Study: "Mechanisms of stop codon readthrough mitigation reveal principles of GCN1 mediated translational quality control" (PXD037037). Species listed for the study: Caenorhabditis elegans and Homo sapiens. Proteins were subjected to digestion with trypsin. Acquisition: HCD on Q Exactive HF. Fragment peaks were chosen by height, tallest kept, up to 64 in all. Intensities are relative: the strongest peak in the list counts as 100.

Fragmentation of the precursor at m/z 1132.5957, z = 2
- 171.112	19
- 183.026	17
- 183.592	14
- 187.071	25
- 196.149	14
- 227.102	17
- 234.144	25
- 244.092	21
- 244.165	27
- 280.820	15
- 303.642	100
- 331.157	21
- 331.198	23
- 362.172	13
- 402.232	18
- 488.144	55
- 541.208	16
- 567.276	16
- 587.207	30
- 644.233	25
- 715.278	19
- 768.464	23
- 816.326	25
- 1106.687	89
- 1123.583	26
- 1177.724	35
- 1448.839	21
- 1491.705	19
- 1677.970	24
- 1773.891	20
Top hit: C(pyrocam)TGGEVGATSALAPKIGPLGLSPK
Confidence in the match: 0.35
Observed mass: 2263.177 Da
Explained peaks:
| m/z | ion |
|---|---|
| 1106.687 | y11 |
| 488.144 | b5 |
| 1177.724 | y12 |
| 587.207 | b6 |
| 244.165 | y2 |
| 1123.583 | p-H2O++ |
| 644.233 | b7 |
| 187.071 | int. GE |
| 816.326 | b9 |
| 1677.970 | y18 |
| 331.198 | y3 |
| 768.464 | y8 |
| 244.092 | int. GGE |
| 171.112 | int. IG |
| 715.278 | b8 |